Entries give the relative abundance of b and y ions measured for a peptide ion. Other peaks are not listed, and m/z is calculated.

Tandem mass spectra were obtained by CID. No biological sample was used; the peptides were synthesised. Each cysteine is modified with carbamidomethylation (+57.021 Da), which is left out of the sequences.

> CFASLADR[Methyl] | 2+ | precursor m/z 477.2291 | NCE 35
{189.13, 47} [y1] {288.16, 5} [y5²⁺] {304.16, 14} [y2] {308.11, 41} [b2] {323.68, 1} [y6²⁺] {375.20, 46} [y3] {379.14, 63} [b3] {397.21, 2} [y7²⁺]
{466.18, 17} [b4] {488.28, 37} [y4] {575.31, 85} [y5] {579.26, 7} [b5] {646.35, 100} [y6] {650.30, 9} [b6] {765.32, 10} [b7] {793.42, 5} [y7]

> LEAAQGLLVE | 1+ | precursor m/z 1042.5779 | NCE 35
{314.17, 2} [b3] {513.27, 4} [b5] {570.29, 2} [b6] {658.38, 12} [y6] {683.37, 21} [b7] {729.41, 3} [y7] {796.46, 55} [b8] {895.52, 100} [b9]

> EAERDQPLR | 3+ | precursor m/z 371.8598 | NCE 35
{175.12, 12} [y1] {193.13, 24} [y3²⁺] {201.09, 4} [b2] {243.62, 6} [b4²⁺] {288.20, 8} [y2] {301.13, 10} [b5²⁺] {314.67, 6} [y5²⁺] {330.13, 4} [b3]
{385.26, 100} [y3] {392.72, 28} [y6²⁺] {413.69, 8} [b7²⁺] {457.25, 16} [y7²⁺] {470.23, 8} [b8²⁺] {486.23, 2} [b4] {513.31, 4} [y4] {601.26, 4} [b5]
{628.34, 4} [y5]

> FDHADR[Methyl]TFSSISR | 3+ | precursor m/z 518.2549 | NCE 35
{263.10, 6} [b2] {375.24, 3} [y3] {378.67, 3} [b6²⁺] {400.16, 12} [b3] {429.20, 6} [b7²⁺] {462.27, 9} [y4] {471.20, 6} [b4] {484.27, 21} [y8²⁺]
{502.73, 18} [b8²⁺] {541.78, 32} [y9²⁺] {546.25, 6} [b9²⁺] {549.30, 24} [y5] {577.30, 100} [y10²⁺] {586.23, 3} [b5] {589.76, 3} [b10²⁺] {645.83, 41} [y11²⁺]
{646.31, 29} [b11²⁺] {689.82, 6} [b12²⁺] {696.37, 6} [y6] {703.34, 15} [y12²⁺]

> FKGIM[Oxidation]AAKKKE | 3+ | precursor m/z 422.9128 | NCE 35
{148.06, 2} [y1] {276.16, 13} [y2] {337.71, 2} [y6²⁺] {368.20, 5} [b7²⁺] {404.25, 2} [y3] {411.23, 19} [y7²⁺] {432.24, 2} [b8²⁺] {467.77, 2} [y8²⁺]
{496.29, 100} [b9²⁺] {532.35, 3} [y4] {560.33, 36} [y10²⁺] {674.42, 2} [y6]

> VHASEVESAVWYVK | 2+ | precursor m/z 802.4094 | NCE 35
{237.13, 13} [b2] {246.18, 1} [y2] {308.17, 15} [b3] {395.20, 3} [b4] {409.24, 9} [y3] {524.25, 17} [b5] {595.32, 28} [y4] {598.29, 2} [b11²⁺]
{605.31, 3} [y10²⁺] {623.31, 20} [b6] {679.82, 4} [b12²⁺] {694.39, 10} [y5] {729.36, 3} [b13²⁺] {752.36, 47} [b7] {765.43, 10} [y6] {839.39, 5} [b8]
{852.46, 20} [y7] {910.43, 10} [b9] {981.50, 37} [y8] {1009.49, 28} [b10] {1080.57, 39} [y9] {1195.57, 19} [b11] {1209.61, 17} [y10] {1296.65, 47} [y11]
{1358.64, 12} [b12] {1367.68, 100} [y12] {1457.71, 8} [b13]

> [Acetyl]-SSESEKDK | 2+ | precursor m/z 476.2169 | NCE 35
{147.11, 5} [y1] {217.08, 11} [b2] {262.14, 28} [y2] {303.66, 4} [y5²⁺] {346.12, 8} [b3] {368.18, 16} [y6²⁺] {390.23, 30} [y3] {403.16, 8} [b7²⁺]
{411.70, 100} [y7²⁺] {433.16, 7} [b4] {519.28, 7} [y4] {606.31, 64} [y5] {735.35, 7} [y6] {805.32, 40} [b7] {822.38, 10} [y7]

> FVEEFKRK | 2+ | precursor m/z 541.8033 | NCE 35
{247.14, 27} [b2] {289.69, 1} [y4²⁺] {303.21, 17} [y2] {354.21, 10} [y5²⁺] {376.19, 11} [b3] {390.70, 2} [b6²⁺] {418.73, 63} [y6²⁺] {431.31, 16} [y3]
{468.27, 24} [y7²⁺] {468.75, 41} [b7²⁺] {505.23, 19} [b4] {578.38, 47} [y4] {652.30, 9} [b5] {707.42, 53} [y5] {780.39, 3} [b6] {836.46, 100} [y6]
{935.53, 4} [y7] {936.49, 16} [b7]

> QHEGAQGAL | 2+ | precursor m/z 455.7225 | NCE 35
{132.10, 6} [y1] {203.14, 6} [y2] {260.16, 12} [y3] {262.12, 2} [b5²⁺] {266.12, 3} [b2] {326.15, 6} [b6²⁺] {354.66, 11} [b7²⁺] {388.22, 10} [y4]
{390.18, 100} [b8²⁺] {391.69, 2} [y8²⁺] {395.17, 3} [b3] {516.28, 1} [y6] {523.23, 11} [b5] {645.32, 3} [y7] {651.28, 26} [b6] {708.31, 10} [b7]
{779.34, 34} [b8]

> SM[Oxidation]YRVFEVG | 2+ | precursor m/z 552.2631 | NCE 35
{175.11, 4} [y2] {277.62, 2} [b4²⁺] {304.15, 2} [y3] {435.23, 2} [y7²⁺] {451.22, 4} [y4] {465.21, 24} [b7²⁺] {514.75, 100} [b8²⁺] {653.31, 5} [b5]
{800.38, 6} [b6] {869.45, 3} [y7] {929.42, 28} [b7]

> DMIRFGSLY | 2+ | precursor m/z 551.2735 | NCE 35
{182.08, 25} [y1] {247.07, 17} [b2] {295.17, 11} [y2] {332.17, 2} [b5²⁺] {360.16, 8} [b3] {360.68, 2} [b6²⁺] {382.20, 6} [y3] {404.19, 2} [b7²⁺]
{428.24, 5} [y7²⁺] {439.22, 5} [y4] {460.74, 20} [b8²⁺] {493.76, 4} [y8²⁺] {516.26, 36} [b4] {586.29, 29} [y5] {663.33, 12} [b5] {720.35, 21} [b6]
{742.39, 42} [y6] {807.38, 26} [b7] {855.47, 41} [y7] {920.47, 100} [b8]